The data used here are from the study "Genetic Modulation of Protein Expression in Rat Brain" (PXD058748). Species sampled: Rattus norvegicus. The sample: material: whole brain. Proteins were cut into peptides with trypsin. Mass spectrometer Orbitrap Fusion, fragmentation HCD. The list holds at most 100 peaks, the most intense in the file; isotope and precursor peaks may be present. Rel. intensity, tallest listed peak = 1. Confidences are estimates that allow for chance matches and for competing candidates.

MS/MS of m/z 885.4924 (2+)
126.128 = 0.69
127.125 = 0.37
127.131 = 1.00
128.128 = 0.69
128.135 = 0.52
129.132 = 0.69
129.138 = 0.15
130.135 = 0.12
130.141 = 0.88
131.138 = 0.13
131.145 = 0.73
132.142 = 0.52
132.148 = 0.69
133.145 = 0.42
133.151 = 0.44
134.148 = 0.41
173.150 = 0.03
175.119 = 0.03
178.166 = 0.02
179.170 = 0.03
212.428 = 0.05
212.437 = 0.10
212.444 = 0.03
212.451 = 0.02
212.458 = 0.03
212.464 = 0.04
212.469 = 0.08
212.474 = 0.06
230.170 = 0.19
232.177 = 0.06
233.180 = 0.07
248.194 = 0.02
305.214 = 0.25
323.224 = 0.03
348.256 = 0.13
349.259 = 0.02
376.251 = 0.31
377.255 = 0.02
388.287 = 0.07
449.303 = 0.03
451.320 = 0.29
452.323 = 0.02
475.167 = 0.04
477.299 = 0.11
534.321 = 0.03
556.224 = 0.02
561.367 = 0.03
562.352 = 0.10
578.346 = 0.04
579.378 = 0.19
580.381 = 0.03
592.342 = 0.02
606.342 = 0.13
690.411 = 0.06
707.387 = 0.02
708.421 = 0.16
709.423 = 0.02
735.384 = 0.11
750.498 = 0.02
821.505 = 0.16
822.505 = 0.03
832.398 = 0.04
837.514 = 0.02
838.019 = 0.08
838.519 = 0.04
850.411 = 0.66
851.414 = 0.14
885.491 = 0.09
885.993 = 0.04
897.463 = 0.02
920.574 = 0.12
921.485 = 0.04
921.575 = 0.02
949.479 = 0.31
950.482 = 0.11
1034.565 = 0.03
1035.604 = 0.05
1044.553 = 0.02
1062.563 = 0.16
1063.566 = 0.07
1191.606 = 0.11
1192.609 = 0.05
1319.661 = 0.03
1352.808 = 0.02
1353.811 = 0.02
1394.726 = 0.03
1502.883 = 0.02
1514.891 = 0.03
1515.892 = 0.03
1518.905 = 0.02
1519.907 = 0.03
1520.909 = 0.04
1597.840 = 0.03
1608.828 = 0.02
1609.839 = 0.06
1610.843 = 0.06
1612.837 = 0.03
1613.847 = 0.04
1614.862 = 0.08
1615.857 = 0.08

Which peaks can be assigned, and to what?
reporter = 126.128, reporter = 127.125, reporter = 127.131, reporter = 128.128, reporter = 128.135, reporter = 129.132, reporter = 129.138, reporter = 130.135, reporter = 130.141, reporter = 131.138, reporter = 131.145, reporter = 132.142, reporter = 132.148, reporter = 133.145, reporter = 133.151, reporter = 134.148, cleaved tag = 305.214, a1 = 348.256, a1 13C = 349.259, b1 = 376.251, b1 13C = 377.255, a2 = 449.303, y1 = 451.320, y1 13C = 452.323, internal TEED = 475.167, b2 = 477.299, y2-H2O = 561.367, y2-NH3 = 562.352, a3 = 578.346, y2 = 579.378, y2 13C = 580.381, b3 = 606.342, y3-H2O = 690.411, a4 = 707.387, y3 = 708.421, y3 13C = 709.423, b4 = 735.384, y4 = 821.505, y4 13C = 822.505, b5-H2O = 832.398, b5 = 850.411, b5 13C = 851.414, precursor^2+ = 885.491, precursor^2+ 13C = 885.993, y5 = 920.574, a6 = 921.485, y5 13C = 921.575, b6 = 949.479, b6 13C = 950.482, a7 = 1034.565, y6 = 1035.604, b7-H2O = 1044.553, b7 = 1062.563, b7 13C = 1063.566, b8 = 1191.606, b8 13C = 1192.609, b9 = 1319.661, y9 = 1394.726

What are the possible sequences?
1) (tmtpro)-ATEEDVLEQK(tmtpro) (0.99)

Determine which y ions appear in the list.
y1, y2, y3, y4, y5, y6 and y9.

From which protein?
Antithrombin-III (rCG_45963, A6ID68), residues 31 to 40 (shared; other genes: 1).

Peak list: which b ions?
b1, b2, b3, b4, b5, b6, b7, b8 and b9.